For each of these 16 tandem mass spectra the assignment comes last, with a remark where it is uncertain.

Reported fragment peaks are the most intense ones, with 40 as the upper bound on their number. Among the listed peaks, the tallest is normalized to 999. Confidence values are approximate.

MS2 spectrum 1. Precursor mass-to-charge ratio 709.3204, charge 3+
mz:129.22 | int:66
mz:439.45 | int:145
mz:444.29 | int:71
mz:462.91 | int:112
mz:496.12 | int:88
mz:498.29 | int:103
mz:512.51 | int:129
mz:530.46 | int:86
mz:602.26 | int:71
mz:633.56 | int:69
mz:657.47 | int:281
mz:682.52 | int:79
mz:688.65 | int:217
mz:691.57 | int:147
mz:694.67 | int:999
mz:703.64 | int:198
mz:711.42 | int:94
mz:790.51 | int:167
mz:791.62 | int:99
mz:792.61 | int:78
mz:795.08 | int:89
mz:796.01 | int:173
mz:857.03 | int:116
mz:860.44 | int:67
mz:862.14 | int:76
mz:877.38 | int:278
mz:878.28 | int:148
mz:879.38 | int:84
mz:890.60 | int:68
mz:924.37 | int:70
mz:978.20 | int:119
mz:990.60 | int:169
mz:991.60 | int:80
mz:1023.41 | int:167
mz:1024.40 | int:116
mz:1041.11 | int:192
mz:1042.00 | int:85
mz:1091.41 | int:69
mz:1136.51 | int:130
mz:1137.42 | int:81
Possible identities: {"C[+125.0477]GQEEHDVLLSNEEDRK": "90%"}
Observed mass: 2124.939 Da
Assigned peaks: 877.38: y7, 439.45: y7^2+, 496.12: y8^2+, 602.26: y10^2+, 857.03: y14^2+, 633.56: y16^3+, 924.37: b7, 462.91: b7^2+, 1023.41: b8, 512.51: b8^2+, 1136.51: b9, 129.22: y1-H2O, 860.44: y7-NH3, 790.51: y6 or b13^2+, 990.60: y8 or b16^2+, 703.64: parent-H2O^3+, 878.28: y7 isotope, 1024.40: b8 isotope, 1137.42: b9 isotope

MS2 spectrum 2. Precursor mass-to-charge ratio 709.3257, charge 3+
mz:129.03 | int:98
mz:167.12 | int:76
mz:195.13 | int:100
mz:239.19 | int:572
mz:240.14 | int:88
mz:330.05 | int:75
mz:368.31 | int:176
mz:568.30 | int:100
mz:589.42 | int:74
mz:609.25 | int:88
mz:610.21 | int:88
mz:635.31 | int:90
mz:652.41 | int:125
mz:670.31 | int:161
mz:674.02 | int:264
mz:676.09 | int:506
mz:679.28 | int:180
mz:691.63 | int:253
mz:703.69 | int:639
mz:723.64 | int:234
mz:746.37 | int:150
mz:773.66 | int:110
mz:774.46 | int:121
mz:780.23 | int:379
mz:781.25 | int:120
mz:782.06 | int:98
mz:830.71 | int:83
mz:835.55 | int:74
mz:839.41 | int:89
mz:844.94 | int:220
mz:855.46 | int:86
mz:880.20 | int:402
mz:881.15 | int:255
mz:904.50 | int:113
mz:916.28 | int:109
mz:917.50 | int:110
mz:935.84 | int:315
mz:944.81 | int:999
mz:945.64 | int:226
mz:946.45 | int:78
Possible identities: {"THEAEIVEGENHTYC[+125.0477]IR": "90%"}
Observed mass: 2124.955 Da
Assigned peaks: 679.28: y4, 917.50: y6, 609.25: y9^2+, 723.64: y11^2+, 880.20: y14^2+, 944.81: y15^2+, 676.09: y16^3+, 239.19: b2, 368.31: b3, 568.30: b5, 835.55: y13-H2O^2+, 674.02: y10^2+ or b12^2+, 780.23: y5 or y12^2+, 703.69: parent-H2O^3+

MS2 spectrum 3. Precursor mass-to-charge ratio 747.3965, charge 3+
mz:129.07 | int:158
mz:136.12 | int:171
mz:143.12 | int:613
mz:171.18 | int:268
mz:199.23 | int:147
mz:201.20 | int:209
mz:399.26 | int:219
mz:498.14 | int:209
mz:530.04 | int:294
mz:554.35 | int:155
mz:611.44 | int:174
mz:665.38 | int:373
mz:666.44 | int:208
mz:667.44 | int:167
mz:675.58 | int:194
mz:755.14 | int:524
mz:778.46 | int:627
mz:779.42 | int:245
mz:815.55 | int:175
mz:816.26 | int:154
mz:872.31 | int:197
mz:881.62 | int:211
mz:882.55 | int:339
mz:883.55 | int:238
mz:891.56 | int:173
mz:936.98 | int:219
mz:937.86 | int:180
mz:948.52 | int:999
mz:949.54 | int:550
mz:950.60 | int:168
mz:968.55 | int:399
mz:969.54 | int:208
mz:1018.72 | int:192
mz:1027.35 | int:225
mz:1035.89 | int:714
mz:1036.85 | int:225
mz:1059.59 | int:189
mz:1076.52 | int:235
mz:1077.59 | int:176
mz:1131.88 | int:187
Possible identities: {"AVC[+125.0477]VLKGDGPVQGIINFEQK": "90%"}
Observed mass: 2239.168 Da
Assigned peaks: 665.38: y5, 778.46: y6, 891.56: y7, 948.52: y8, 815.55: y15^2+, 872.31: y16^2+, 1035.89: y18^2+, 171.18: b2, 399.26: b3, 498.14: b4, 611.44: b5, 968.55: b9, 675.58: b13^2+, 1059.59: y9-NH3, 143.12: a2, 666.44: y5 isotope, 949.54: y8 isotope, 969.54: b9 isotope

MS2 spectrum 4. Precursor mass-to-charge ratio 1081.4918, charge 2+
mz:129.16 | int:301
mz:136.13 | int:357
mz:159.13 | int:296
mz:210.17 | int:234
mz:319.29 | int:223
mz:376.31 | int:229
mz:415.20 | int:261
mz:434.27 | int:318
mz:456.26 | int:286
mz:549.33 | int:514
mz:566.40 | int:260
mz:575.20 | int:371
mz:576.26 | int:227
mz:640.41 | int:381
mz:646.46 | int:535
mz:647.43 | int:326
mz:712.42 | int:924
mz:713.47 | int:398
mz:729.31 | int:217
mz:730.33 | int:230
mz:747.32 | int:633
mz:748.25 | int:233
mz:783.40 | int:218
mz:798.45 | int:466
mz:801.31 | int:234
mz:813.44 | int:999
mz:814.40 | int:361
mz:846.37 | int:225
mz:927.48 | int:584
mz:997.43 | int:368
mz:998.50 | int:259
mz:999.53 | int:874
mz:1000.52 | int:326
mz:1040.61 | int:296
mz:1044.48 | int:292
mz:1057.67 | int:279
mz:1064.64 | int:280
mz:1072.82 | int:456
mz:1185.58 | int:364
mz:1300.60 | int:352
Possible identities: {"YSESLLC[+125.0477]SNLESATYSNR": "90%"}
Observed mass: 2160.969 Da
Assigned peaks: 376.31: y3, 640.41: y5, 798.45: y7, 927.48: y8, 1040.61: y9, 1072.82: parent-H2O^2+

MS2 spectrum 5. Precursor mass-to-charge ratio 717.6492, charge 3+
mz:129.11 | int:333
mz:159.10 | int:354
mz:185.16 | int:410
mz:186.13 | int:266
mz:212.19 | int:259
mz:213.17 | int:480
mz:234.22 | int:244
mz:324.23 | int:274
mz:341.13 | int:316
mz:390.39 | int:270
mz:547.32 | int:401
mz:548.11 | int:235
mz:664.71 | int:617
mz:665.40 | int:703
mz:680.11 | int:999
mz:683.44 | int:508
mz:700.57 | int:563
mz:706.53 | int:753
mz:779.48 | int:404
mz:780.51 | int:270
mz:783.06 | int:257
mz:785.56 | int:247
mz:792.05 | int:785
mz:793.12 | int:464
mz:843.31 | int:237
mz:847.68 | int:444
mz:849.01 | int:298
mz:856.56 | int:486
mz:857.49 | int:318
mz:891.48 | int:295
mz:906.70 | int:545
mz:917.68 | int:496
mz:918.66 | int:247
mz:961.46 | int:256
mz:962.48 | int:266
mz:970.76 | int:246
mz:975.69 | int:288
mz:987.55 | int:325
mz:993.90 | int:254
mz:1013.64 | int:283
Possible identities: {"NPEVEFC[+125.0477]GYTTTHPSESK": "90%"}
Observed mass: 2149.926 Da
Assigned peaks: 234.22: y2, 547.32: y5, 785.56: y7, 987.55: y9, 792.05: y13^2+, 856.56: y14^2+, 970.76: y16^2+, 680.11: y17^3+, 212.19: b2, 341.13: b3, 129.11: y1-H2O, 783.06: y13-H2O^2+, 961.46: y16-H2O^2+, 993.90: b17-H2O^2+, 324.23: b3-NH3 or y9-H2O^3+

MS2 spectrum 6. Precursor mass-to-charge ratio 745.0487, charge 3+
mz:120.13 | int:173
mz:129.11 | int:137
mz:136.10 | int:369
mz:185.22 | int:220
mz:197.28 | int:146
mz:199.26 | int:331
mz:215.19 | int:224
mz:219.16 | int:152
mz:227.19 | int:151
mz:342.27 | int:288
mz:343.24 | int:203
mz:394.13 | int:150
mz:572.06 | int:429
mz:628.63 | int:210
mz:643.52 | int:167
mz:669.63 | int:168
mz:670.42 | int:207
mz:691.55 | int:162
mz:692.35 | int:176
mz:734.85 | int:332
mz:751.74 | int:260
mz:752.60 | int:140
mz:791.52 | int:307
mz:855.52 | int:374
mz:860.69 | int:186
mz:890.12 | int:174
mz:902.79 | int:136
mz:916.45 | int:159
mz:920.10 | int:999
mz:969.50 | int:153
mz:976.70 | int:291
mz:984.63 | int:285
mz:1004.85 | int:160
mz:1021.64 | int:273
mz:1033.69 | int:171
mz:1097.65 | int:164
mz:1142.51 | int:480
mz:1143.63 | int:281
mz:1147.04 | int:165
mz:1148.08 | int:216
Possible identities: {"IIDINYYPVPEAC[+125.0477]LSNKR": "90%"}
Observed mass: 2232.124 Da
Assigned peaks: 916.45: y7, 1142.51: y9, 572.06: y9^2+, 751.74: y12^2+, 890.12: y14^2+, 227.19: b2, 342.27: b3, 199.26: a2, 669.63: y11^2+ or y16^3+, 136.10: Y immonium, 1143.63: y9 isotope

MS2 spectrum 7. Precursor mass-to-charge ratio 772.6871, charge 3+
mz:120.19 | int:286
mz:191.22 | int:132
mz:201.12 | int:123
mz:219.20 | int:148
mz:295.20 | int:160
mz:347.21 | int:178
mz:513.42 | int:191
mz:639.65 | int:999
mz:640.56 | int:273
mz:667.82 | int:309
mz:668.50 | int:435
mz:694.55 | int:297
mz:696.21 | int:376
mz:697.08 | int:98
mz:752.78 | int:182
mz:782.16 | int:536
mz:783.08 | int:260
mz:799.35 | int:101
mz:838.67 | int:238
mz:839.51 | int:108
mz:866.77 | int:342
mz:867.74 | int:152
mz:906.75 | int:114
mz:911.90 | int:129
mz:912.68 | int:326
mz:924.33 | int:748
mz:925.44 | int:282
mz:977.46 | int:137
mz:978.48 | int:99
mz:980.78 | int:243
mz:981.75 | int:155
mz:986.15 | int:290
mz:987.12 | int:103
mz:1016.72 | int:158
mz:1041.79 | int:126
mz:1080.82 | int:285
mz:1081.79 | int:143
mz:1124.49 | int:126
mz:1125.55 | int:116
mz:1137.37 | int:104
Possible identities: {"FAQFFLC[+125.0477]PLFDESC[+125.0477]KDR": "90%"}
Observed mass: 2315.039 Da
Assigned peaks: 977.46: y7, 1124.49: y8, 667.82: y10^2+, 782.16: y11^2+, 838.67: y12^2+, 911.90: y13^2+, 219.20: b2, 347.21: b3, 201.12: b2-H2O, 191.22: a2, 120.19: F immonium, 978.48: y7 isotope

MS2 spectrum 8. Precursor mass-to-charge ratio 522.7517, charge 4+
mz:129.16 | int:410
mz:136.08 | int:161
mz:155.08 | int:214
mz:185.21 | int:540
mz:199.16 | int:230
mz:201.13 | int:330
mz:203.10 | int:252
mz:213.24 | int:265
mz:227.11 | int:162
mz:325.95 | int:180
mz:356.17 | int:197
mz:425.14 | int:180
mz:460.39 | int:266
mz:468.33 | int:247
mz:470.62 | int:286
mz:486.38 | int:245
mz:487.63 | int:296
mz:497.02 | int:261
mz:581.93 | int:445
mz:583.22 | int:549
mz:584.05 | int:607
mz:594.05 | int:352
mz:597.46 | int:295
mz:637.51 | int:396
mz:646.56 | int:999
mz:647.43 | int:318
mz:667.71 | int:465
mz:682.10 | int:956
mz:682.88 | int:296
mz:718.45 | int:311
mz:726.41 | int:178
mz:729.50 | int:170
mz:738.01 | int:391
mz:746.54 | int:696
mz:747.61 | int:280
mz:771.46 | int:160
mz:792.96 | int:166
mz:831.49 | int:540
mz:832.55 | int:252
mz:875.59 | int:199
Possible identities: {"KLPEEEAEC[+125.0477]YFHSRPK": "90%"}
Observed mass: 2086.978 Da
Assigned peaks: 771.46: y6, 581.93: y8^2+, 646.56: y9^2+, 682.10: y10^2+, 746.54: y11^2+, 875.59: y13^2+, 584.05: y13^3+, 468.33: b4, 597.46: b5, 726.41: b6, 129.16: y1-H2O, 227.11: y2-NH3, 136.08: Y immonium

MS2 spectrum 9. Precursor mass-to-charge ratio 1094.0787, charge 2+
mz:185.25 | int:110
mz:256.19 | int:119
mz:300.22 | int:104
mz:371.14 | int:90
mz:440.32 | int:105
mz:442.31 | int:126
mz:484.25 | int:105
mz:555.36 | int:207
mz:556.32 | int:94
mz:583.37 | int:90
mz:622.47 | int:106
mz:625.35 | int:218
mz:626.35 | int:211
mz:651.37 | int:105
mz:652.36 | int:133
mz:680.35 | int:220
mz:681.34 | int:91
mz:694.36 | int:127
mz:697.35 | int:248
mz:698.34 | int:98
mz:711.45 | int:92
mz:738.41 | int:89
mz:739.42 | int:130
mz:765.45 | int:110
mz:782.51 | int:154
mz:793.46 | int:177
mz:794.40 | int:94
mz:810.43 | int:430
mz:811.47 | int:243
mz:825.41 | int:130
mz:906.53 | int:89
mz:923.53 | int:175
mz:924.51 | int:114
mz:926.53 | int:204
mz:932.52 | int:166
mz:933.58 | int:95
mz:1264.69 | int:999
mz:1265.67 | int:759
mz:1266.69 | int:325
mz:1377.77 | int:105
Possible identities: {"LAAC[+125.0477]VNLIPQITSIYEWK": "90%"}
Observed mass: 2186.143 Da
Assigned peaks: 625.35: y4, 738.41: y5, 825.41: y6, 926.53: y7, 1264.69: y10, 1377.77: y11, 185.25: b2, 256.19: b3, 484.25: b4, 583.37: b5, 697.35: b6, 810.43: b7, 923.53: b8, 680.35: b6-NH3, 793.46: b7-NH3, 906.53: b8-NH3, 555.36: a5, 782.51: a7, 681.34: b6-NH3 isotope, 698.34: b6 isotope, 794.40: b7-NH3 isotope, 811.47: b7 isotope, 924.51: b8 isotope, 1265.67: y10 isotope

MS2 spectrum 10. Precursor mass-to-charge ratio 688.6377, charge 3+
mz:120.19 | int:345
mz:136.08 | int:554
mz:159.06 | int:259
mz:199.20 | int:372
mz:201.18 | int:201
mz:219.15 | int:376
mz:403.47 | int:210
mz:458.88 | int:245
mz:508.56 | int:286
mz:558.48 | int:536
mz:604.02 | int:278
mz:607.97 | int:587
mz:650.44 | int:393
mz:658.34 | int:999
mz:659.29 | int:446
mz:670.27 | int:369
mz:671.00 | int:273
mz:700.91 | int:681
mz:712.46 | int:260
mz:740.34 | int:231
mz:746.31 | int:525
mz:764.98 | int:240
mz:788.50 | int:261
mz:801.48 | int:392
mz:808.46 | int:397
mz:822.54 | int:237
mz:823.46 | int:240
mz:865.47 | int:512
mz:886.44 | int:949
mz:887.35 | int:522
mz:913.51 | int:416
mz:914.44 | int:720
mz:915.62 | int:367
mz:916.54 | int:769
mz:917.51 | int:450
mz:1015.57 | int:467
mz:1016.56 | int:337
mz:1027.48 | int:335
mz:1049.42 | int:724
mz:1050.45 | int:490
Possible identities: {"FVFHQEQVYC[+125.0477]PDC[+125.0477]AK": "90%"}
Observed mass: 2062.891 Da
Assigned peaks: 658.34: y5, 886.44: y6, 1049.42: y7, 788.50: b6, 916.54: b7, 458.88: b7^2+, 1015.57: b8, 508.56: b8^2+, 201.18: y2-NH3, 219.15: a2, 120.19: F immonium, 136.08: Y immonium, 887.35: y6 isotope, 917.51: b7 isotope, 1016.56: b8 isotope, 1050.45: y7 isotope

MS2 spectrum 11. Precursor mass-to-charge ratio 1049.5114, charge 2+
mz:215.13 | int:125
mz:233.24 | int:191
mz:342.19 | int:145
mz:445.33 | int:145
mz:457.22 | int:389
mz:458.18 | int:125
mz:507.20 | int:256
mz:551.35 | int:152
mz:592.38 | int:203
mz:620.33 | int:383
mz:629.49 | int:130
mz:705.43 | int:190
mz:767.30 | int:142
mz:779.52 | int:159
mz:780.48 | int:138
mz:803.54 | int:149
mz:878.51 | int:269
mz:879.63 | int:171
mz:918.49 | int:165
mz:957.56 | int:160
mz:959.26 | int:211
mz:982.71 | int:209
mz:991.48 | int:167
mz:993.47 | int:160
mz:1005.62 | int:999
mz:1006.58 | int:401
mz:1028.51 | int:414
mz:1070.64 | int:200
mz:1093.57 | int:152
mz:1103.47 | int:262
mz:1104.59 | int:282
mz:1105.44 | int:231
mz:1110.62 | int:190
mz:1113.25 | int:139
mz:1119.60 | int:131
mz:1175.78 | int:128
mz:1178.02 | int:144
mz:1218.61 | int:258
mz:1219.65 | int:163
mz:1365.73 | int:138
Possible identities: {"IC[+125.0477]DYLFNVSDSSALNLAK": "90%"}
Observed mass: 2097.008 Da
Assigned peaks: 445.33: y4, 629.49: y6, 803.54: y8, 918.49: y9, 1005.62: y10, 1104.59: y11, 1218.61: y12, 1365.73: y13, 993.47: y17^2+, 342.19: b2, 457.22: b3, 620.33: b4, 1093.57: b8, 705.43: a5, 458.18: b3 isotope, 1006.58: y10 isotope, 1105.44: y11 isotope, 1219.65: y12 isotope

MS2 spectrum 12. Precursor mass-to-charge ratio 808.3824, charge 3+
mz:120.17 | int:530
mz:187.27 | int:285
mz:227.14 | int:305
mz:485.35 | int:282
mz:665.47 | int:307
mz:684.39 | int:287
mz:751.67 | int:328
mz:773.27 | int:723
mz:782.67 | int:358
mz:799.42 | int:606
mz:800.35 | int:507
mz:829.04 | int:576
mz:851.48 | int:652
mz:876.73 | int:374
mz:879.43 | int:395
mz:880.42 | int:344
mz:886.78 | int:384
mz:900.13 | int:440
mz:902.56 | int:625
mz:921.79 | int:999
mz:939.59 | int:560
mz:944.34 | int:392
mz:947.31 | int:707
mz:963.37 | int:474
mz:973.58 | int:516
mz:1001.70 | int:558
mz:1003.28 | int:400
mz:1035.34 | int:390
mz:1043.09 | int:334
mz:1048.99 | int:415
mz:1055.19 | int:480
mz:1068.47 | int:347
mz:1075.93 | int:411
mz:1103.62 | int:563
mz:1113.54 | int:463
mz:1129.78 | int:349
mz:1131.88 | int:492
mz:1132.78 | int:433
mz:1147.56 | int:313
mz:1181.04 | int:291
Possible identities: {"QVSSSSSSPSTPSGLSSVPSSPMSR": "60%"}
Observed mass: 2422.125 Da
Assigned peaks: 947.31: y9, 1147.56: y11, 1055.19: y22^2+, 1035.34: b11, 782.67: b17^2+, 773.27: b17-H2O^2+

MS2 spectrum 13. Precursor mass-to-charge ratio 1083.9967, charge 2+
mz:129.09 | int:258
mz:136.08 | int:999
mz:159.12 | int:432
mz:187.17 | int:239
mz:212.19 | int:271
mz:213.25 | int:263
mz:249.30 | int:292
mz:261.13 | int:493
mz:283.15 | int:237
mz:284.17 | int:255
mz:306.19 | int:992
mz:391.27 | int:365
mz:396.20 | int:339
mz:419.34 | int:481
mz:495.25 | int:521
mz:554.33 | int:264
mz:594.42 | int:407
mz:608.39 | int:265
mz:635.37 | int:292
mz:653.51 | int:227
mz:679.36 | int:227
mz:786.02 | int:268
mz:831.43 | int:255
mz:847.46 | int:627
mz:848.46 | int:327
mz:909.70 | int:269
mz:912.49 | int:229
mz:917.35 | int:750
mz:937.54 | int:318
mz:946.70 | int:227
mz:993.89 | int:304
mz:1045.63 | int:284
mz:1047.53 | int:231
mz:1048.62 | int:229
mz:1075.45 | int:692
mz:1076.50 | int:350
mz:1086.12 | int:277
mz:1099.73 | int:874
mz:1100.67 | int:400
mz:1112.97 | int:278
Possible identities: {"AAYIYFTDFC[+125.0477]PDNLFNK": "90%"}
Observed mass: 2165.979 Da
Assigned peaks: 261.13: y2, 635.37: y5, 847.46: y7, 306.19: b3, 419.34: b4, 129.09: y1-H2O, 554.33: a5, 136.08: Y immonium, 848.46: y7 isotope

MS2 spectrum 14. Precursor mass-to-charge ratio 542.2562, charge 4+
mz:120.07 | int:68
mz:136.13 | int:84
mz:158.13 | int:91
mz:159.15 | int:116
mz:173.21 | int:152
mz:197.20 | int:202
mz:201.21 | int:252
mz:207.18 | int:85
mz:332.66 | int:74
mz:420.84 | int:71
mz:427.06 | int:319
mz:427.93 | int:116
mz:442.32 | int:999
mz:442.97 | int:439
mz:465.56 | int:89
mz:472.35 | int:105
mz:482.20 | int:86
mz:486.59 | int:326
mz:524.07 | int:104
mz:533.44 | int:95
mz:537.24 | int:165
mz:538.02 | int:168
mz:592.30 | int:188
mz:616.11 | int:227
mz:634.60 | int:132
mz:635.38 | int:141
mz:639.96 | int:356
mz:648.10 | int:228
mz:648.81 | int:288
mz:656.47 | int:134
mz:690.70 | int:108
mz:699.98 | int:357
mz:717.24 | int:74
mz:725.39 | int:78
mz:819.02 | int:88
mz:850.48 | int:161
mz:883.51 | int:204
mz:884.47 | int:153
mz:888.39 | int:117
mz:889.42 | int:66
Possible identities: {"[-17.0265]-QLPAHDQDPSKC[+125.0477]HELSPR": "90%"}
Observed mass: 2164.996 Da
Assigned peaks: 472.35: y4, 639.96: y10^2+, 427.06: y10^3+, 465.56: y11^3+, 819.02: y13^2+, 648.10: y16^3+, 888.39: b8, 537.24: b10^2+, 158.13: y1-NH3, 207.18: b2-H2O, 197.20: a2 or b4^2+, 538.02: parent-H2O^4+, 889.42: b8 isotope

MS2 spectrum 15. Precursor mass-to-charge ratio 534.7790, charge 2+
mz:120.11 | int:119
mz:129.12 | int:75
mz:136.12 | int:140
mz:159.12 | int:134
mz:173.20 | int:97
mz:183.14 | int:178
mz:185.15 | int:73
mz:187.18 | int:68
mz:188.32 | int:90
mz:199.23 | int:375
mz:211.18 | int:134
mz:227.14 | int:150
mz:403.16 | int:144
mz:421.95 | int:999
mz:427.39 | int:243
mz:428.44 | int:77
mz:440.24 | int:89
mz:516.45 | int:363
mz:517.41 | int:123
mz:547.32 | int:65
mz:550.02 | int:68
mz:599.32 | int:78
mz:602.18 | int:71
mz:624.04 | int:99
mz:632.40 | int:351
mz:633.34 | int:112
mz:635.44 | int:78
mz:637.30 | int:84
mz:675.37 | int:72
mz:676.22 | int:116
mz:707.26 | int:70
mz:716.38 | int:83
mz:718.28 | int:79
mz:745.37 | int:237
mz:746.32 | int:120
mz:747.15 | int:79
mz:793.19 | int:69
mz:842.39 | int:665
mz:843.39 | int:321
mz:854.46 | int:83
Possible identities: {"LLPLNDC[+125.0477]R": "90%"}
Observed mass: 1067.543 Da
Assigned peaks: 403.16: y2, 632.40: y4, 745.37: y5, 842.39: y6, 421.95: y6^2+, 227.14: b2, 199.23: a2, 633.34: y4 isotope, 746.32: y5 isotope, 843.39: y6 isotope

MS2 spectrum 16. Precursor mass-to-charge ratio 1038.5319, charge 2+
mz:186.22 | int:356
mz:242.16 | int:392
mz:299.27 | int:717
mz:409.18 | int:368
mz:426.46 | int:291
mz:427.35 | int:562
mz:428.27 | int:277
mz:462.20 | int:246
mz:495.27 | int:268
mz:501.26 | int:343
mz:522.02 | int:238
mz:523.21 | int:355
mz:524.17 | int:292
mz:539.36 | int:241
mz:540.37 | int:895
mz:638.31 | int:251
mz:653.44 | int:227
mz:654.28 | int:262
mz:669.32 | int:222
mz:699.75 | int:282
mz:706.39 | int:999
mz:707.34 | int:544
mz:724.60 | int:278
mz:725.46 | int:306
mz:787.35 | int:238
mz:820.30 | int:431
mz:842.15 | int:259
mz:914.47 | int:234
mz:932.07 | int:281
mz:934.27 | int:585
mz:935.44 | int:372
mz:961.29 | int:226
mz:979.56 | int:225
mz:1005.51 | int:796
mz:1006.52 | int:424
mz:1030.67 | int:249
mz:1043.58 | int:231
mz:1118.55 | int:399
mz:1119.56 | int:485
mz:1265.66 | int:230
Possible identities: {"NAIQLLASFLANNPFSC[+125.0477]K": "90%"}
Observed mass: 2075.049 Da
Assigned peaks: 462.20: y3, 706.39: y5, 820.30: y6, 934.27: y7, 1005.51: y8, 1118.55: y9, 1265.66: y10, 186.22: b2, 299.27: b3, 427.35: b4, 540.37: b5, 653.44: b6, 724.60: b7, 409.18: b4-H2O, 523.21: b5-NH3, 707.34: y5 isotope, 935.44: y7 isotope, 1006.52: y8 isotope

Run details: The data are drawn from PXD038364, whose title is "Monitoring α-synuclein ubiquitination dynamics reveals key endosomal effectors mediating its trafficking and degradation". Sample source (organism): Homo sapiens. Digested with trypsin. Low-resolution MS/MS; allow 0.5 m/z on fragment masses.